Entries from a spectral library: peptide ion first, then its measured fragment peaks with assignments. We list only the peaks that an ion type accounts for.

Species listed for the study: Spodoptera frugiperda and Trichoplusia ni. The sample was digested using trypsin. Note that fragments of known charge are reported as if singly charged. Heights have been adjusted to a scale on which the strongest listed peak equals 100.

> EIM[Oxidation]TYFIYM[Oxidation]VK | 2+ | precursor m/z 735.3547
120.08=100 "Imm-F"
129.10=49 "y1-H2O"
130.09=28 "y1-NH3"
136.08=56 "Imm-Y"
147.11=53 "y1"
215.14=57 "a2"
243.13=26 "b2"
326.17=14 "b3-CH4SO"
372.16=52 "b3-H2O"
393.22=11 "y3"
473.21=13 "b4-H2O"
492.28=17 "y4-CH4SO"
556.28=35 "y4"
669.37=13 "y5"
752.44=28 "y6-CH4SO"
816.43=23 "y6"
979.50=14 "y7"
1080.55=13 "y8"
Chance of being right: 0.99

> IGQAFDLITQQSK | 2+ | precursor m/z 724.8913
120.08=100 "Imm-F"
129.10=35 "y1-H2O"
130.09=16 "y1-NH3"
143.12=10 "a2"
147.11=27 "y1"
171.11=23 "b2"
234.14=17 "y2"
257.12=41 "int(GQA)"
299.17=53 "b3"
334.14=16 "int(AFD)"
344.19=14 "y3-H2O"
345.18=31 "y3-NH3"
362.20=25 "y3"
370.21=13 "b4"
376.19=16 "int(FDL)"
447.23=11 "int(AFDL)"
472.25=17 "y4-H2O"
473.24=19 "y4-NH3"
490.26=17 "y4"
591.31=83 "y5"
704.39=37 "y6"
817.48=28 "y7"
932.50=39 "y8"
1079.57=38 "y9"
1150.61=26 "y10"
Chance of being right: 0.99